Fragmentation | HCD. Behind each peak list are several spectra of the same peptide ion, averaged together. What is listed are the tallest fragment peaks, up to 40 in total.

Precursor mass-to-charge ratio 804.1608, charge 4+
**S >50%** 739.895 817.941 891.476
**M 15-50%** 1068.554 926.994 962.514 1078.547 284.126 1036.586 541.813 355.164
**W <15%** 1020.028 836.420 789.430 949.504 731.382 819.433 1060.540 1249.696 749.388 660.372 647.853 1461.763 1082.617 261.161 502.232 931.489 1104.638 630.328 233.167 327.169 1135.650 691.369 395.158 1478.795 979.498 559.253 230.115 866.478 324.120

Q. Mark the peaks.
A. 284.126 int(PDA), 355.164 int(PDAA), 502.232 int(PDAAF), 541.813 y8++, 559.253 int(PDAAFG), 647.853 y10++, 691.369 y11++, 731.382 b7-H2O, 739.895 y12++, 749.388 b7, 789.430 y13++, 817.941 y14++, 836.420 b8, 891.476 y15++, 926.994 y16++, 931.489 b9-H2O, 949.504 b9, 962.514 y17++, 1020.028 y18++, 1060.540 b10-H2O, 1068.554 y19++, 1078.547 b10, 1082.617 y8, 1461.763 y12-NH3, 1478.795 y12

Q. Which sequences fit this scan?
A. VGDKTTFSLEPDAAFGVPSPDLIQYFSRR
Match confidence: 99%

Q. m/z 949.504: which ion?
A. The ion b9 gives the peak at m/z 949.504; it corresponds to the first 9 residues (VGDKTTFSL), charge 1+.

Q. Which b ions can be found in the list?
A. b7, b8, b9 and b10.

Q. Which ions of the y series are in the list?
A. y8, y10, y11, y12, y13, y14, y15, y16, y17, y18 and y19.